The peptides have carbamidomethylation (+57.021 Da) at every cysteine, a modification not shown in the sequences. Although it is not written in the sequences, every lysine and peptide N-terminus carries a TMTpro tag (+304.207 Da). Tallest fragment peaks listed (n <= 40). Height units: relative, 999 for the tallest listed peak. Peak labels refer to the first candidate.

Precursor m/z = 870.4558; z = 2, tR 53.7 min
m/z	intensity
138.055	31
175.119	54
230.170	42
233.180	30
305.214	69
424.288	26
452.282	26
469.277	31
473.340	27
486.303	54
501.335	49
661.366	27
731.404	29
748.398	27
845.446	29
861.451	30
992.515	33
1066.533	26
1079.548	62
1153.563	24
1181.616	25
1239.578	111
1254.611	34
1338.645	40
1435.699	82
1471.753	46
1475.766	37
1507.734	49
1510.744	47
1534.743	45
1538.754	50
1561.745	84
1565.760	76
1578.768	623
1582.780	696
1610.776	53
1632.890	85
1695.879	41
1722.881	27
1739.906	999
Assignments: y1+ +R = 175.119 | y4+ +PIT = 486.303 | y7+ +GST = 731.404 | y8+ +N = 845.446 | y9+ +F = 992.515 | y10+ +S = 1079.548 | y11+ +C = 1239.578 | y12+ +V = 1338.645 | b2+ +PV = 501.335 | b3+ +C = 661.366 | b4+ +S = 748.398 | b7+ +FNG = 1066.533 | b8+ +S = 1153.563 | b9+ +T = 1254.611 | y4-NH3+ = 469.277 | a2+ = 473.340 | prec-H2O++ = 861.451 | prec+ = 1739.906 | intact tag = 305.214
Proposed sequence: PVCSFNGSTPITR
Certainty: 0.99
Also possible: none
Mods: only the fixed ones; Precursor mass error: -1.5 ppm; From protein: Reticulon-3 (Rtn3, Q6RJR6); Protein positions: 353-365

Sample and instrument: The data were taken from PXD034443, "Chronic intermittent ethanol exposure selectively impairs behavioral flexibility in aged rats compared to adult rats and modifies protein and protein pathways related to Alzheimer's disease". Species sampled: Rattus norvegicus. Sample conditions: material: hippocampus; time: aged (70 weeks old at start); tmt mix: ethanol gavage and water gavage rats; fraction: 7. Enzymatic digestion was performed using trypsin. MS/MS acquired on Q Exactive HF.